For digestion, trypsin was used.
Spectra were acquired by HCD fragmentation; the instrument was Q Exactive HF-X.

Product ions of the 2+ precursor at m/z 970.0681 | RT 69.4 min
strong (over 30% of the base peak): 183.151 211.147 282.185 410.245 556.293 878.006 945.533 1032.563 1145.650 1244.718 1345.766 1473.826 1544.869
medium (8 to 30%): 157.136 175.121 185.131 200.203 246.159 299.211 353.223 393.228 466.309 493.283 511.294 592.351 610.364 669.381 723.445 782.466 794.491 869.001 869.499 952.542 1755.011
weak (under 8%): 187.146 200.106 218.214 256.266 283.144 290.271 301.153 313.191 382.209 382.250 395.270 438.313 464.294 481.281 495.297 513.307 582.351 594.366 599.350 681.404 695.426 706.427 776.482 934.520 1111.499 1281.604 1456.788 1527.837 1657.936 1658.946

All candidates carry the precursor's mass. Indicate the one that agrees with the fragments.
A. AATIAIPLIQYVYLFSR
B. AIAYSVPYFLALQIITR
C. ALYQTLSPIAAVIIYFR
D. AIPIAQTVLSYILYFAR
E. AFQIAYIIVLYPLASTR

Answer: D

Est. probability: 99%
Annotated peaks: y1 at 175.12, y2 at 246.16, y3 at 393.23, y4 at 556.29, y5 at 669.38, y6 at 782.47, y7 at 945.53, y8 at 1032.56, y9 at 1145.65, y10 at 1244.72, y11 at 1345.77, y12 at 1473.83, y13 at 1544.87, y14 at 1657.94, y15 at 1755.01, y15^2+ at 878.01, b2 at 185.13, b3 at 282.19, b4 at 395.27, b5 at 466.31, b6 at 594.37, b8 at 794.49, y12-NH3 at 1456.79, y13-NH3 at 1527.84, y15-H2O^2+ at 869.00, y15-NH3^2+ at 869.50, b8-H2O at 776.48, a2 at 157.14, a5 at 438.31, int. IP-CO at 183.15, int. AQ at 200.11, int. IP at 211.15, int. AQT-H2O at 283.14, int. AQT at 301.15, int. IAQ at 313.19, int. PIAQ at 410.25, int. PIAQT at 511.29, int. PIAQTV at 610.36, y14 isotope at 1658.95